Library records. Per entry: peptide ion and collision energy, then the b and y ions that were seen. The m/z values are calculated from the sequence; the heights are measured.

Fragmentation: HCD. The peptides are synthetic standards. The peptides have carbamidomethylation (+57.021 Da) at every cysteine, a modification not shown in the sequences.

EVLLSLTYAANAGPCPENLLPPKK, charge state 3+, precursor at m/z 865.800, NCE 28
[147.113] 2 y(1)
[229.118] 36 b(2)
[275.208] 1 y(2)
[342.202] 25 b(3)
[372.261] 6 y(3)
[455.286] 3 b(4)
[469.313] 100 y(4)
[542.318] 4 b(5)
[582.397] 6 y(5)
[598.329] 1 y(10)^2+
[646.855] 4 y(11)^2+
[675.366] 5 y(12)^2+
[695.481] 1 y(6)
[710.884] 1 y(13)^2+
[767.906] 3 y(14)^2+
[803.424] 7 y(15)^2+
[809.524] 2 y(7)
[838.943] 7 y(16)^2+
[920.475] 9 y(17)^2+
[970.999] 10 y(18)^2+
[990.551] 2 b(9)
[1027.541] 8 y(19)^2+
[1035.620] 12 y(9)
[1071.057] 17 y(20)^2+
[1127.599] 8 y(21)^2+
[1175.631] 2 b(11)
[1184.141] 5 y(22)^2+
[1195.650] 2 y(10)
[1292.703] 13 y(11)
[1349.725] 23 y(12)
[1420.762] 8 y(13)
[1534.805] 6 y(14)
[1605.842] 4 y(15)
[1676.879] 1 y(16)

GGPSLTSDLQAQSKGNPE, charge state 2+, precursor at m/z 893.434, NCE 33
[148.060] 1 y(1)
[212.103] 6 b(3)
[245.113] 100 y(2)
[299.135] 12 b(4)
[359.156] 3 y(3)
[412.219] 7 b(5)
[513.267] 4 b(6)
[544.273] 13 y(5)
[600.299] 2 b(7)
[631.305] 17 y(6)
[714.360] 6 b(15)^2+
[715.326] 3 b(8)
[759.363] 5 y(7)
[828.410] 3 b(9)
[830.400] 10 y(8)
[956.468] 1 b(10)
[958.459] 3 y(9)
[1027.505] 1 b(11)
[1071.543] 4 y(10)
[1186.570] 3 y(11)
[1273.602] 5 y(12)
[1374.650] 8 y(13)
[1427.713] 2 b(15)
[1487.734] 1 y(14)
[1541.755] 5 b(16)

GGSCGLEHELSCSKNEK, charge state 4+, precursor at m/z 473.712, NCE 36
[115.050] 67 b(2)
[147.113] 79 y(1)
[202.082] 21 b(3)
[276.155] 26 y(2)
[383.182] 18 y(6)^2+
[390.198] 76 y(3)
[411.196] 40 y(10)^3+
[426.698] 29 y(7)^2+
[454.210] 7 y(11)^3+
[483.240] 30 y(8)^2+
[491.905] 5 y(12)^3+
[510.912] 62 y(13)^3+
[518.293] 41 y(4)
[547.761] 30 y(9)^2+
[564.243] 28 b(11)^2+
[605.325] 82 y(5)
[616.290] 86 y(10)^2+
[680.812] 35 y(11)^2+
[737.354] 9 y(12)^2+
[765.356] 68 y(6)
[765.865] 48 y(13)^2+
[852.388] 100 y(7)
[965.472] 54 y(8)
[1094.515] 38 y(9)

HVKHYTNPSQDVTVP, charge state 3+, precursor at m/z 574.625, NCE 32
[116.071] 92 y(1)
[215.139] 10 y(2)
[237.135] 16 b(2)
[365.230] 3 b(3)
[440.725] 7 b(7)^2+
[532.767] 8 b(9)^2+
[596.797] 22 b(10)^2+
[654.310] 100 b(11)^2+
[703.844] 28 b(12)^2+
[745.373] 74 y(7)
[754.368] 29 b(13)^2+
[766.399] 3 b(6)
[803.902] 8 b(14)^2+
[880.442] 15 b(7)

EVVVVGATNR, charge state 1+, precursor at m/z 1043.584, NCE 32
[175.119] 56 y(1)
[229.118] 29 b(2)
[289.162] 16 y(2)
[328.187] 100 b(3)
[390.210] 9 y(3)
[427.255] 76 b(4)
[461.247] 13 y(4)
[518.268] 14 y(5)
[526.324] 16 b(5)
[583.345] 12 b(6)
[617.337] 16 y(6)
[654.382] 16 b(7)
[755.430] 11 b(8)
[914.542] 29 y(9)

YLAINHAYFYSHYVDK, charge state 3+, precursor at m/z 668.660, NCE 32
[147.113] 18 y(1)
[181.108] 3 y(3)^2+
[262.140] 38 y(2)
[277.155] 69 b(2)
[331.169] 6 y(5)^2+
[348.192] 25 b(3)
[356.692] 2 b(6)^2+
[361.208] 28 y(3)
[374.685] 5 y(6)^2+
[524.271] 32 y(4)
[529.751] 5 y(8)^2+
[646.801] 3 y(10)^2+
[661.330] 18 y(5)
[712.378] 3 b(6)
[715.330] 32 y(11)^2+
[740.854] 5 b(12)^2+
[748.362] 33 y(6)
[772.352] 37 y(12)^2+
[783.415] 11 b(7)
[828.894] 19 y(13)^2+
[864.412] 100 y(14)^2+
[911.426] 27 y(7)
[920.954] 30 y(15)^2+
[929.433] 3 b(15)^2+
[946.478] 5 b(8)
[1058.494] 33 y(8)
[1093.547] 7 b(9)
[1221.557] 49 y(9)
[1292.595] 33 y(10)
[1429.654] 9 y(11)
[1543.696] 3 y(12)

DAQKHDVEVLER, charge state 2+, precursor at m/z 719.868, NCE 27
[175.119] 15 y(1)
[187.071] 9 b(2)
[304.162] 3 y(2)
[315.130] 22 b(3)
[417.246] 5 y(3)
[443.225] 6 b(4)
[498.759] 18 y(8)^2+
[516.314] 9 y(4)
[562.807] 23 y(9)^2+
[580.284] 4 b(5)
[626.836] 10 y(10)^2+
[645.357] 11 y(5)
[662.354] 41 y(11)^2+
[695.311] 9 b(6)
[744.425] 14 y(6)
[794.379] 6 b(7)
[859.452] 40 y(7)
[923.422] 5 b(8)
[996.511] 100 y(8)
[1022.490] 3 b(9)
[1124.606] 15 y(9)
[1264.617] 7 b(11)